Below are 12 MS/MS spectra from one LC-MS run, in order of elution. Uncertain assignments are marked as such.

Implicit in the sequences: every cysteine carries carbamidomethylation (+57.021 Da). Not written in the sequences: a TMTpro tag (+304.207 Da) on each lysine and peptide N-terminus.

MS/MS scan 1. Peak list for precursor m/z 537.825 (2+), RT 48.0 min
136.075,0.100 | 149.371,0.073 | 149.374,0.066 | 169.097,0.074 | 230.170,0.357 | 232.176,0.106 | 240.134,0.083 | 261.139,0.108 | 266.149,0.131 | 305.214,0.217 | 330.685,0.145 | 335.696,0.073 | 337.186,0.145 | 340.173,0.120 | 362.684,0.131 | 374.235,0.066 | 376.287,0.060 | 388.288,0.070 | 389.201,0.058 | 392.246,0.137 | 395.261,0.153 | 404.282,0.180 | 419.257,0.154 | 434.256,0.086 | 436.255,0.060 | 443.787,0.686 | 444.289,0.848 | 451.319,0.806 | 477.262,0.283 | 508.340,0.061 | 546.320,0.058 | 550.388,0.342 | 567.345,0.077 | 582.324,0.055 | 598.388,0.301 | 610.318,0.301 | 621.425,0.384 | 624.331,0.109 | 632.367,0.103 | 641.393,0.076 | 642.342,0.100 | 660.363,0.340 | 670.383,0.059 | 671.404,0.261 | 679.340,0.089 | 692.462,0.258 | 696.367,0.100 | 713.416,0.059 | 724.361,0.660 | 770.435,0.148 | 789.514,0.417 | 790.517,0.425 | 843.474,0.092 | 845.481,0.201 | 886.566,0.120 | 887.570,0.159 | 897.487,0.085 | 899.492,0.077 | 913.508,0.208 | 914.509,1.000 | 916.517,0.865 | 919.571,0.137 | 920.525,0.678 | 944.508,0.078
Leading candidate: none found

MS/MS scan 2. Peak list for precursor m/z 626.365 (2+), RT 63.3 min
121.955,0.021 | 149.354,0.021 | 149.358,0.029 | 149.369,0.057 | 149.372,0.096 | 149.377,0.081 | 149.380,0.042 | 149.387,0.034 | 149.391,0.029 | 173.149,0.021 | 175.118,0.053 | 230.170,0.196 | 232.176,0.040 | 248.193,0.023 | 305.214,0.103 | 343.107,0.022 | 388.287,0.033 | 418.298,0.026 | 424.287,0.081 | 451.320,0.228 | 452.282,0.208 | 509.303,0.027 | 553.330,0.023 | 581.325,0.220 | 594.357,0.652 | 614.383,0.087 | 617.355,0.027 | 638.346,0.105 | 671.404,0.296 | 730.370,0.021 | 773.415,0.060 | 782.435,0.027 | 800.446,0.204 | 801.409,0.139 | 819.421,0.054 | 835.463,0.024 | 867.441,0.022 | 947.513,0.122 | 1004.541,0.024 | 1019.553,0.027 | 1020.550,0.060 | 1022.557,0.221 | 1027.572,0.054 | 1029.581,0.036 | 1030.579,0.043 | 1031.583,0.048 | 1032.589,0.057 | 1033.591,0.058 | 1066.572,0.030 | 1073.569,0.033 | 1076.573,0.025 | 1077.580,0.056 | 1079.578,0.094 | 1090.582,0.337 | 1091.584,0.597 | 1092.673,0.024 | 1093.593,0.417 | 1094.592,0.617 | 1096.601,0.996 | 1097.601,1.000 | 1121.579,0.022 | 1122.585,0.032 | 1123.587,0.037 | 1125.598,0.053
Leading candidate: not identified

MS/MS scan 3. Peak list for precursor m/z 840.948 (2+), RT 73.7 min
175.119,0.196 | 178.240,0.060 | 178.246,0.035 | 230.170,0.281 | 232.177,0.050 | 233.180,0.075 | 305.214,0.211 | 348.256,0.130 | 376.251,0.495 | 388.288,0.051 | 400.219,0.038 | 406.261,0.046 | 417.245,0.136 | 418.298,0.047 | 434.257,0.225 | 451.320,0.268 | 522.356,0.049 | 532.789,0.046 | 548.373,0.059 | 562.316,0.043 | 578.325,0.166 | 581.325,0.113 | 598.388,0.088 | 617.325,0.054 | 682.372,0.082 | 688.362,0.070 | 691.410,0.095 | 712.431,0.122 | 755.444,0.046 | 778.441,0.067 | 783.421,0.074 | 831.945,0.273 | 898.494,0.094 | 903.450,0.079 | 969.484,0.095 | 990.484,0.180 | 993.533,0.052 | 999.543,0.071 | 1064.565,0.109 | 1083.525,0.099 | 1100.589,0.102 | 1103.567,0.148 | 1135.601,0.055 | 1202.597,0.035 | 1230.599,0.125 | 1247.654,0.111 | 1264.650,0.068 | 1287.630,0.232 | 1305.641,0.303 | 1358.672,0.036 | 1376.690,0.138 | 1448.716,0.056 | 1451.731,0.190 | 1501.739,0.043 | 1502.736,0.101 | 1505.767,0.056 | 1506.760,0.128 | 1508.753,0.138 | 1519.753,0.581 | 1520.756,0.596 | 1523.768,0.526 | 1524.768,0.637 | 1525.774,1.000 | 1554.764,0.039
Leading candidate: not identified

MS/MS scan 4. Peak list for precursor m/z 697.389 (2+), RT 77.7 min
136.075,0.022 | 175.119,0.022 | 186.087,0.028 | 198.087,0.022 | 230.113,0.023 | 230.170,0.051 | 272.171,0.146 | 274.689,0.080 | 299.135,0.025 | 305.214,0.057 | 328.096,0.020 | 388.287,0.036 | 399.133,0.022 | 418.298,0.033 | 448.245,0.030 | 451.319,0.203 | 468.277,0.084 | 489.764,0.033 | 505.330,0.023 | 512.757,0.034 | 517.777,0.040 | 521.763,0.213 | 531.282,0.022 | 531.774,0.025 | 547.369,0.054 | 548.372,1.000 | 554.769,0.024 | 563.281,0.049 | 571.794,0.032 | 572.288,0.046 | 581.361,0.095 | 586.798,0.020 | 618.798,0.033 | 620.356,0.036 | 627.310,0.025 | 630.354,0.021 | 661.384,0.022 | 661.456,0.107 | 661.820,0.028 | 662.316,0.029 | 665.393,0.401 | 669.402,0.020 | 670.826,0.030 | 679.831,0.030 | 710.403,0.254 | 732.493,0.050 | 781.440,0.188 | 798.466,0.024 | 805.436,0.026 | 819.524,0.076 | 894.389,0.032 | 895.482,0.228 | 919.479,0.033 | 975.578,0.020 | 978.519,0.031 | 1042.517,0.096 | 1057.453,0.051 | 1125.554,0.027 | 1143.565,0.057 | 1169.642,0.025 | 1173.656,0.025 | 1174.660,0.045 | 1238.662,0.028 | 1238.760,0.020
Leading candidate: not identified

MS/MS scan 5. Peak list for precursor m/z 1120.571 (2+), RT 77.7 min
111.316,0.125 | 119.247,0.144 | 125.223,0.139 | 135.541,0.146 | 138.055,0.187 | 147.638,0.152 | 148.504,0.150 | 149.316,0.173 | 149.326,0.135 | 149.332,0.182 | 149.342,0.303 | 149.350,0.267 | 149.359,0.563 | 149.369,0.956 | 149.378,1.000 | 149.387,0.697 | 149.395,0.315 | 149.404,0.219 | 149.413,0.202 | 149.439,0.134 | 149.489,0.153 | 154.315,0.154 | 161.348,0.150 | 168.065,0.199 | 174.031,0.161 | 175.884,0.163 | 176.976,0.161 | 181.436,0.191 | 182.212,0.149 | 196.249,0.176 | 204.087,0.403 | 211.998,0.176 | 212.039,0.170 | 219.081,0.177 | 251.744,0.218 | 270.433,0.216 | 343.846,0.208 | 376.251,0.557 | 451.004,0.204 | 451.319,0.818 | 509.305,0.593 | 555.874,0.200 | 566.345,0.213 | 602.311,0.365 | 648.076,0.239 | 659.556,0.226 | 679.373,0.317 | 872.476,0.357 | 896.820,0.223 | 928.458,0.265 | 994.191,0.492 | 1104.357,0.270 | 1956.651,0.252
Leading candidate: none found

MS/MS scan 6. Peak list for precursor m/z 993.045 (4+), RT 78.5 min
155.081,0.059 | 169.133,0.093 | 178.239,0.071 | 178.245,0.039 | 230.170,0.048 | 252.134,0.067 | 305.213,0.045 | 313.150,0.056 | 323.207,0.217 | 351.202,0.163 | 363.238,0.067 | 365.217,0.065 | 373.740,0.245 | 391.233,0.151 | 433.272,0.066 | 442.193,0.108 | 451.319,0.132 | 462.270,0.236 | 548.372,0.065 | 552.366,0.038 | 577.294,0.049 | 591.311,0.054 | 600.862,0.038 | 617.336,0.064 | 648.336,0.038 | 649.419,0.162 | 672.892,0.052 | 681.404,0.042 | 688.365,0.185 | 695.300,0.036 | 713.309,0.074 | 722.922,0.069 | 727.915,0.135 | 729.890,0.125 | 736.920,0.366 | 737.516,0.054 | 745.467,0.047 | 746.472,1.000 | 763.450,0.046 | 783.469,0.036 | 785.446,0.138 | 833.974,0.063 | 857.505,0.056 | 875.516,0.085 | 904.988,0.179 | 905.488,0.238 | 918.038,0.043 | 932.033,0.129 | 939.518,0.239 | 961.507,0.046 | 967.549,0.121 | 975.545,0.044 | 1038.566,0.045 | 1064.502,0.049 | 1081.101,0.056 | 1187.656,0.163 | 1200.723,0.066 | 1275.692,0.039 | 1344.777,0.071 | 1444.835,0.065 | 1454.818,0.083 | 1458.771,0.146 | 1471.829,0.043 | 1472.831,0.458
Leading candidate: unassigned
Part of the spectrum fits: KYGGSVGSQPPPVAPEPGPVPSSPSQEPPTK, 4+, precursor 992.80. Ions: y1 451.319, y2 552.366, y3 649.419, y4 746.472, y5 875.516, y8 1187.656, b6 1200.723, b8 1344.777, y11 1458.771, b9 1472.831

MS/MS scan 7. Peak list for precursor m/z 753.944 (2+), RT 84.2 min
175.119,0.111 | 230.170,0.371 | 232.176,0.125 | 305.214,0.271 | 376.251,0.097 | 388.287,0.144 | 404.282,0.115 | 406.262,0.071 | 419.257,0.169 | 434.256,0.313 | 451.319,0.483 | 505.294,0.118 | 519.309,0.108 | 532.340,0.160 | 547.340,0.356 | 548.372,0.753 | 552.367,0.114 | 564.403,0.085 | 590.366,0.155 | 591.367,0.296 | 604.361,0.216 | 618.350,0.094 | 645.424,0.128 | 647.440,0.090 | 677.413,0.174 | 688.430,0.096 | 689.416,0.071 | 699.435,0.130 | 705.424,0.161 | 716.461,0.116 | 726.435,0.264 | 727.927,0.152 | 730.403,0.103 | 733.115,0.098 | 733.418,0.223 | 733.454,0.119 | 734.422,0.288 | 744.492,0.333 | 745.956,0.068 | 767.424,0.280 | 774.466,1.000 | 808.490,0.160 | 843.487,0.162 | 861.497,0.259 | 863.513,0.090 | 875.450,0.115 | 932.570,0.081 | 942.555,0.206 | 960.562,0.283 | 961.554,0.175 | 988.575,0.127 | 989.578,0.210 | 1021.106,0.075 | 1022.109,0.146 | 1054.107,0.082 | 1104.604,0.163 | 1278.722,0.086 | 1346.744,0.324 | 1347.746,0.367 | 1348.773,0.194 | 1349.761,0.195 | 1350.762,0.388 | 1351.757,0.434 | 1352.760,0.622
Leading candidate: VDVAISTSALAR (0.70)
Fragment assignments:
* 175.119 = y1
* 305.214 = intact tag
* 404.282 = b1
* 519.309 = b2
* 689.416 = b4
* 988.575 = y10

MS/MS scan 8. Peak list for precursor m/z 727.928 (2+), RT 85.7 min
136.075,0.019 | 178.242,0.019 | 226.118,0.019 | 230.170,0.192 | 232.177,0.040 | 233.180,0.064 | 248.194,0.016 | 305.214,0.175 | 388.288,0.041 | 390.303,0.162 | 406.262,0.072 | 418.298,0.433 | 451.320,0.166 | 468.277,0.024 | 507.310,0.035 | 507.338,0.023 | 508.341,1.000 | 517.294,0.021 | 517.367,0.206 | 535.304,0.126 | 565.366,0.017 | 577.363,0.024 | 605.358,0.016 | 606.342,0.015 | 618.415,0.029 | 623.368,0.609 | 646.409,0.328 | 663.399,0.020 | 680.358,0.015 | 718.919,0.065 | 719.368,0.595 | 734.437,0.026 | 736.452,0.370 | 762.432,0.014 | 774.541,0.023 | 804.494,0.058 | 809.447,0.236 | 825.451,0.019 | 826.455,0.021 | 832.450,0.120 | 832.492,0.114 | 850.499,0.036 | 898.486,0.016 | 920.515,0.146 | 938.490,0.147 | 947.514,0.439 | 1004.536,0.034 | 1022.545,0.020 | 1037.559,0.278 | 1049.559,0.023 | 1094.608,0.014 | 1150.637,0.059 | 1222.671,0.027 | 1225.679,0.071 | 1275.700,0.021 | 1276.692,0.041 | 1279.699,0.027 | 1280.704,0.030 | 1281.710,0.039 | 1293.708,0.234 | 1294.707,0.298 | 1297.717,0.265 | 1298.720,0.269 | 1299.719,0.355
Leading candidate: no peptide assigned

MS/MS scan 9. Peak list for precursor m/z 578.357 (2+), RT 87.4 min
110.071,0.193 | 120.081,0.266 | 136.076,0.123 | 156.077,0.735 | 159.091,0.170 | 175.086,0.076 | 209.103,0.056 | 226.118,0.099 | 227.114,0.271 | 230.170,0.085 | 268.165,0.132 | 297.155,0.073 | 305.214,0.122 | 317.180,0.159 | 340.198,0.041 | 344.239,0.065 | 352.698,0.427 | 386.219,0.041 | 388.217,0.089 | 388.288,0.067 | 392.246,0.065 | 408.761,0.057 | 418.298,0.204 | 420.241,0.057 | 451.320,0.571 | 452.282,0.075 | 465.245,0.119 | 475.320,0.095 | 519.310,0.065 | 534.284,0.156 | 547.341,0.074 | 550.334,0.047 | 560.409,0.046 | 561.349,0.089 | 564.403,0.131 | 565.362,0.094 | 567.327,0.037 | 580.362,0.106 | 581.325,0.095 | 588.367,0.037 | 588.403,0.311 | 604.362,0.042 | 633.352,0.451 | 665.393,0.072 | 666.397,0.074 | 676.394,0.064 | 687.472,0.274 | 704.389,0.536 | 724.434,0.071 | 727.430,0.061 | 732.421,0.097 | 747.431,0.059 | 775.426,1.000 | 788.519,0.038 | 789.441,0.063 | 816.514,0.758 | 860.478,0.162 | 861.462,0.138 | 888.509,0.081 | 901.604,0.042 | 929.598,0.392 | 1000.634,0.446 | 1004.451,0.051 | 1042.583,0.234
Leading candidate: no peptide assigned

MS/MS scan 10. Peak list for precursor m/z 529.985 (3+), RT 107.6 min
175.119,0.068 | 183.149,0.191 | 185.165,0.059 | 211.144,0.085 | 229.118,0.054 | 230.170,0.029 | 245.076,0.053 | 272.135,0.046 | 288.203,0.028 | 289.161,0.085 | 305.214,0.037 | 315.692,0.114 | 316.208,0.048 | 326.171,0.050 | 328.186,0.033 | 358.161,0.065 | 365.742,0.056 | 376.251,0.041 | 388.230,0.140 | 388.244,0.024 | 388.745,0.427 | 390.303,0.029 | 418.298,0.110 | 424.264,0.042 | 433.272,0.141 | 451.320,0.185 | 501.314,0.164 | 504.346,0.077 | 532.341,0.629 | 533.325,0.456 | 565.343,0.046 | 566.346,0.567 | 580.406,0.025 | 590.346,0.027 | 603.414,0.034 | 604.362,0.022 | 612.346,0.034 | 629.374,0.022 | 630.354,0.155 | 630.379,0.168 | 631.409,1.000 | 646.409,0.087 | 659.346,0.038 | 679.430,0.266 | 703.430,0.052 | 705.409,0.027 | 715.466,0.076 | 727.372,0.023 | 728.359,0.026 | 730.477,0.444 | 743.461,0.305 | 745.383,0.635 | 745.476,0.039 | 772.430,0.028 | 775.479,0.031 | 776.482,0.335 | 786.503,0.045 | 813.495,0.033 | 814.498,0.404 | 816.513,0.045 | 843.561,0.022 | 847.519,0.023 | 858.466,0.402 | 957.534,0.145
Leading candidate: no confident match
Part of the spectrum fits: IDPLAPLDK, 3+, precursor 530.66. Ions: y1 451.320, b2 533.325, y2 566.346, b3 630.379, y3 679.430, b4 743.461, y4 776.482, b5 814.498, y5 847.519

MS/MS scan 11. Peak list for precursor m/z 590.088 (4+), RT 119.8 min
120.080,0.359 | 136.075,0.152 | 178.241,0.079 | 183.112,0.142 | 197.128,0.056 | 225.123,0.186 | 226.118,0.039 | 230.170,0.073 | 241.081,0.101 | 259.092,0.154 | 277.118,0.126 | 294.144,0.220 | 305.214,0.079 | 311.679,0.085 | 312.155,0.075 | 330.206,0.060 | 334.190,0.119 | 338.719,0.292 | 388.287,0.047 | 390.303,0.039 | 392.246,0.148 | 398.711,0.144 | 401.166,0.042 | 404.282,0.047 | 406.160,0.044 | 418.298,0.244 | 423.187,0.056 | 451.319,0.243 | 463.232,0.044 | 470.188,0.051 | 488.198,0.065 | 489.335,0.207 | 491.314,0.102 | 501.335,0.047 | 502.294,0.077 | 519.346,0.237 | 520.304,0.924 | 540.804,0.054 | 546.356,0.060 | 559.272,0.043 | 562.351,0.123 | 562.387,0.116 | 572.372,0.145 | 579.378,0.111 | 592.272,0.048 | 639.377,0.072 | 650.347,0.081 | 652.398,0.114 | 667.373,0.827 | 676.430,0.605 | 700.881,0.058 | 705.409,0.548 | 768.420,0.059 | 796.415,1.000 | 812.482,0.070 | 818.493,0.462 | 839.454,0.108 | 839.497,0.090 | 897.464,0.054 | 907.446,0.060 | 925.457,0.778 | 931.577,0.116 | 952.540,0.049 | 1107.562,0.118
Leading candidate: none found

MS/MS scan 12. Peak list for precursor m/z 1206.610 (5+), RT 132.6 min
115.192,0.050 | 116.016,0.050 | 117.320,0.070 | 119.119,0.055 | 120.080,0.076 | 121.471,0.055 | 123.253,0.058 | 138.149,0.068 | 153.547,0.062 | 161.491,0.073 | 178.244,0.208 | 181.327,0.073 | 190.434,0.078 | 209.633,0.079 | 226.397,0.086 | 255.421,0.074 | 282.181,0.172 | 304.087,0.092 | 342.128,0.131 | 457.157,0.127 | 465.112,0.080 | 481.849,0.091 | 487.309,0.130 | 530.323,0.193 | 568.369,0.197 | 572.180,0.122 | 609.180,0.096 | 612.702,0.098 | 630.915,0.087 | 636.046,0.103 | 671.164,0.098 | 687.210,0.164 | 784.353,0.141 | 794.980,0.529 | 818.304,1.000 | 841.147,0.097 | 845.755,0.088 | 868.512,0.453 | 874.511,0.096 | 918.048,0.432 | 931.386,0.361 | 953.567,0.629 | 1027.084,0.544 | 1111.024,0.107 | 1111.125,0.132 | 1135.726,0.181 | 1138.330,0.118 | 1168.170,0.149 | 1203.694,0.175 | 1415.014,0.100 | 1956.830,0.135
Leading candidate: none found

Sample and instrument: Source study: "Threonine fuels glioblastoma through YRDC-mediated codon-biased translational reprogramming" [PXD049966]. Sample: Homo sapiens. The study asks how threonine and the tRNA t6A-modifying enzyme YRDC support elevated translation in glioblastoma stem cells. Proteomes of patient-derived glioblastoma stem cells grown in control or threonine-altered medium were compared using multiplexed TMTpro labelling. Sample details: strain: GSC456; material: glioblastoma stem cells; health: glioblastoma; fraction: 04. Proteins were digested with trypsin. The instrument in this experiment was Orbitrap Fusion Lumos; ions were fragmented by HCD.